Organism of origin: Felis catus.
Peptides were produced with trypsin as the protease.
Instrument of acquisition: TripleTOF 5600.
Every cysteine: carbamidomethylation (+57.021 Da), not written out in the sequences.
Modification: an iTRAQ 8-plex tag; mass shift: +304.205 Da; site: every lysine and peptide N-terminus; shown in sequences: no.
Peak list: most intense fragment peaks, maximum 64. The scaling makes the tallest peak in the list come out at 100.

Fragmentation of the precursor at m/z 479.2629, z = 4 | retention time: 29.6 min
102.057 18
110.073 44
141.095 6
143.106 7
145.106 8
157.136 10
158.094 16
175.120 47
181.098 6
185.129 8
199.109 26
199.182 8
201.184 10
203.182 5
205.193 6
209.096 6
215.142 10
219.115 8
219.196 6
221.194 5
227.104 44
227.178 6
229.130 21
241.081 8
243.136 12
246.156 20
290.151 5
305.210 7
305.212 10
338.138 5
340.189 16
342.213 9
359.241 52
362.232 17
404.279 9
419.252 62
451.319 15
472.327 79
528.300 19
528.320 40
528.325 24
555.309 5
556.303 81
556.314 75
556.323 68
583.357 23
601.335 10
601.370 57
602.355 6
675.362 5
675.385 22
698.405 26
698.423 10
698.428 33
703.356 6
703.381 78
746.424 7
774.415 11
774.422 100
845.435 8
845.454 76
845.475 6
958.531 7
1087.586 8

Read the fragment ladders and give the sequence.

With a charge of 4+, the precursor at m/z 479.2629 amounts to 1913.022 Da as a neutral molecule.

y ions: C-terminus first, starting mass water plus a proton (19.018):
y1 175.120: +156.102 = R
y2 246.156: +71.036 = A
y3 359.241: +113.085 = L/I
y4 472.327: +113.086 = L/I
y5 601.370: +129.043 = E
y6 698.423: +97.053 = P
From the final y ion to the full peptide (MH+): 1215.61 = an unresolved gap

b series | from N-terminus | start H+ (1.007):
b1 362.232: +361.225 = G with the terminal +304.21
b2 419.252: +57.020 = G
b3 556.314: +137.062 = H
b4 703.381: +147.067 = F
b5 774.422: +71.041 = A
b6 845.454: +71.032 = A
b7 958.531: +113.077 = L/I
b8 1087.586: +129.055 = E

Between the cleavages of b 1087.586 and y 698.423, by the precursor mass: 129.03 = E

Spectrum assigned to GGHFAALEEPELLAR (calc. 1913.031 Da). The steps do not tell L from I, so the letters chosen there are not shown by the ladders.

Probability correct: 0.99
Fragment matches:
b5	774.422
y4	472.327
b4	703.381
b6	845.454
b3	556.314
b2	419.252
y5	601.370
y3	359.241
y1	175.120
Imm-H	110.073
int(EP)	227.104
a3	528.320
int(EP-CO)	199.109
y5-H2O	583.357
a4	675.385
y2-NH3	229.130
y2	246.156
b1	362.232
y1-NH3	158.094
int(PEL)	340.189
int(LE)	243.136
intact tag	305.212
y6	698.423
y3-NH3	342.213
int(FA)	219.115
int(AL)	185.129
int(LL-CO)	199.182
b8	1087.586
b7	958.531
a5	746.424
int(LL)	227.178
int(FAA)	290.151